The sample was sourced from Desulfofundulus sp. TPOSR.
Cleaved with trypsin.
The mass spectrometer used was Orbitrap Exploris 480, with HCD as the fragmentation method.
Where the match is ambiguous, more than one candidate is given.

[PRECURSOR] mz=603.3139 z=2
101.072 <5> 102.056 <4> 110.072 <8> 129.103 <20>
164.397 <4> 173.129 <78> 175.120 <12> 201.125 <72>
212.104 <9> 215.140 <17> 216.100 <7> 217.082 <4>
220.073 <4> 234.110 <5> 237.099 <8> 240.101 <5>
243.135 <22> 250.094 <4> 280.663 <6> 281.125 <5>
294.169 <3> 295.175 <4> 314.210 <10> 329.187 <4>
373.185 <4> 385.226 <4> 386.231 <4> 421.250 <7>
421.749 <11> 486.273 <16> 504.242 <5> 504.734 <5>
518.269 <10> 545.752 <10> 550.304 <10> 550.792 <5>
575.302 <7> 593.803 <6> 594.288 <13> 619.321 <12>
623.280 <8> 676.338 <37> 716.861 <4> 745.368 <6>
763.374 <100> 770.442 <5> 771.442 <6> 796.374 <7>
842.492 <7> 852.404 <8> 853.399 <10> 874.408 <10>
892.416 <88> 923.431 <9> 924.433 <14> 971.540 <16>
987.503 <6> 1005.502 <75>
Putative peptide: TVIESGTGTNAR [firm, 99%]
PTMs: none
Calculated monoisotopic mass: 1204.6048 Da
Matched intensity: 66%
Bonds covered: 8 of 11
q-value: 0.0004
Protein: Penicillin-binding protein 1A (SAMN02745219_01368, A0A1M6F5J0)
Residues: 535-546
Stretches of unproven order: T1-V2, T9-A11
Ion assignments:
101.072 <5>[unknown] 102.056 <4>[immonium E] 110.072 <8>[unknown] 129.103 <20>[unknown]
164.397 <4>[unknown] 173.129 <78>[a2] 175.120 <12>[y1] 201.125 <72>[b2]
212.104 <9>[unknown] 215.140 <17>[int(IE-CO)] 216.100 <7>[int(TN)] 217.082 <4>[int(ES)]
220.073 <4>[unknown] 234.110 <5>[unknown] 237.099 <8>[unknown] 240.101 <5>[unknown]
243.135 <22>[int(IE)] 250.094 <4>[unknown] 280.663 <6>[unknown] 281.125 <5>[unknown]
294.169 <3>[unknown] 295.175 <4>[unknown] 314.210 <10>[b3] 329.187 <4>[unknown]
373.185 <4>[y8-H2O 2+] 385.226 <4>[unknown] 386.231 <4>[unknown] 421.250 <7>[unknown]
421.749 <11>[unknown] 486.273 <16>[unknown] 504.242 <5>[unknown] 504.734 <5>[unknown]
518.269 <10>[y5] 545.752 <10>[unknown] 550.304 <10>[unknown] 550.792 <5>[unknown]
575.302 <7>[unknown] 593.803 <6>[unknown] 594.288 <13>[unknown] 619.321 <12>[y6]
623.280 <8>[unknown] 676.338 <37>[y7] 716.861 <4>[unknown] 745.368 <6>[b8]
763.374 <100>[y8] 770.442 <5>[unknown] 771.442 <6>[unknown] 796.374 <7>[unknown]
842.492 <7>[unknown] 852.404 <8>[unknown] 853.399 <10>[unknown] 874.408 <10>[y9-H2O]
892.416 <88>[y9] 923.431 <9>[unknown] 924.433 <14>[unknown] 971.540 <16>[unknown]
987.503 <6>[unknown] 1005.502 <75>[y10]